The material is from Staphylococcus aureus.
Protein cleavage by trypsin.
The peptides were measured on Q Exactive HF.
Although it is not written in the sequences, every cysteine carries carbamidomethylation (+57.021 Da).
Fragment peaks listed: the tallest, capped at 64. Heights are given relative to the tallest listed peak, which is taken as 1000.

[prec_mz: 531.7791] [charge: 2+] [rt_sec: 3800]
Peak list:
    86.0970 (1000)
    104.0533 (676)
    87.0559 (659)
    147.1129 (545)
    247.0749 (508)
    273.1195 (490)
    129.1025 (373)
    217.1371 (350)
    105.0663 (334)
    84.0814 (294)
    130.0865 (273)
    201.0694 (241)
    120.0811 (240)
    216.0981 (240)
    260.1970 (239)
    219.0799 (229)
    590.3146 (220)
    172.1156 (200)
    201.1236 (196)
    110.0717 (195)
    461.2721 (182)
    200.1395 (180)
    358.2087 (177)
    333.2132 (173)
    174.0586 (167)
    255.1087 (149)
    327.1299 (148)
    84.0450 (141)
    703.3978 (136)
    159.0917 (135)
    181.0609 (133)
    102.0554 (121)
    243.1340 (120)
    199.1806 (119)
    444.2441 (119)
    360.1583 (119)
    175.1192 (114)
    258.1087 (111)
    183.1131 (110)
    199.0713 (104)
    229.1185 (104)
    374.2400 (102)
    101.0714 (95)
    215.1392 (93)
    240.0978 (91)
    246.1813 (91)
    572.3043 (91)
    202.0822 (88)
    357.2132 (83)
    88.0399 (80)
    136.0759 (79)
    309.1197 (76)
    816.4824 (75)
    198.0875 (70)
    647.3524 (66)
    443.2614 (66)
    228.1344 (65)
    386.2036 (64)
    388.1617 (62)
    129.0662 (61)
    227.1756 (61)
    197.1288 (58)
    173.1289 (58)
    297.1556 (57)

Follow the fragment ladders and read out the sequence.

Precursor at m/z 531.7791 and 2+, hence neutral mass 1061.544 Da.

In the y series, reading runs from the C-terminus and begins at water plus a proton (19.018):
y1 147.1129: +128.0951 = K
y2 246.1813: +99.0684 = V
y3 333.2132: +87.0319 = S
y4 461.2721: +128.0589 = Q
y5 590.3146: +129.0425 = E
y6 703.3978: +113.0832 = L/I
y7 816.4824: +113.0846 = L/I
From the last y ion up to MH+: 246.07 = perhaps D + M (order unknown)

b series, N-terminal residue first, counted from a proton (1.007):
b2 247.0749: +246.0676 = perhaps D + M (order unknown)
b3 360.1583: +113.0834 = L/I

Combined: (246.0676 Da)LLEQSVK. These steps give only the mass of each gap. Leu and Ile weigh the same, so both are written L.

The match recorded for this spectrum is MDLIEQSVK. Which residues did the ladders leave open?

- MD: calculated 246.067, observed 246.0676
Its calculated mass is 1061.543 Da, and the precursor gives 1061.544.

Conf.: confident
Annotated peaks:
  84.0450 immonium E-H2O
  84.0814 immonium K-NH3
  86.0970 immonium L/I
  88.0399 immonium D
  101.0714 immonium Q
  102.0554 immonium E
  104.0533 immonium M
  129.1025 y1-H2O
  130.0865 y1-NH3
  147.1129 y1
  219.0799 a2
  246.1813 y2
  247.0749 b2
  333.2132 y3
  360.1583 b3
  443.2614 y4-H2O
  444.2441 y4-NH3
  461.2721 y4
  572.3043 y5-H2O
  590.3146 y5
  703.3978 y6
  816.4824 y7